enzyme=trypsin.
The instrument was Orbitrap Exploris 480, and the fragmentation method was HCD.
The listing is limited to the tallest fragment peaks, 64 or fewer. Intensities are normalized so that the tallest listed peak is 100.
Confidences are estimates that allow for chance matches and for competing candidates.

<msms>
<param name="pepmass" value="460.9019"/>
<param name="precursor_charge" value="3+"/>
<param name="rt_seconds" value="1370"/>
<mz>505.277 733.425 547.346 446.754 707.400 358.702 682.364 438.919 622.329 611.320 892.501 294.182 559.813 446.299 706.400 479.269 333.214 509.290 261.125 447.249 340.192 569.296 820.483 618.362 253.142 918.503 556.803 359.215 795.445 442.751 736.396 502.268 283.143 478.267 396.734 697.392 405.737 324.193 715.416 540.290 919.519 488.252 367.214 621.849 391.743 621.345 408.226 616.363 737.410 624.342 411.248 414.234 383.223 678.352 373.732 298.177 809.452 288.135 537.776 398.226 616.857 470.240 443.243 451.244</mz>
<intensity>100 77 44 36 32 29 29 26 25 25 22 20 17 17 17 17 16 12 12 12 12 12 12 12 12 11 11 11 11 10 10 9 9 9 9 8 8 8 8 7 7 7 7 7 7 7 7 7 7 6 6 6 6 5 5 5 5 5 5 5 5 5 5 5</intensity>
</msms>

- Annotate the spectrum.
  398.226 -> y7(2+), 411.248 -> y3, 446.754 -> y8(2+), 502.268 -> y9-H2O(2+), 540.290 -> y4, 611.320 -> y5, 682.364 -> y6, 795.445 -> y7, 892.501 -> y8

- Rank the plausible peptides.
  MDLEPLAAEHVR, 99%
Likely co-fragmented peptide: M[Oxidation]LTVGDKIPNFK (3+, m/z 460.25): 261.125 -> b2, 294.182 -> y2, 408.226 -> y3, 505.277 -> y4, 618.362 -> y5, 918.503 -> y8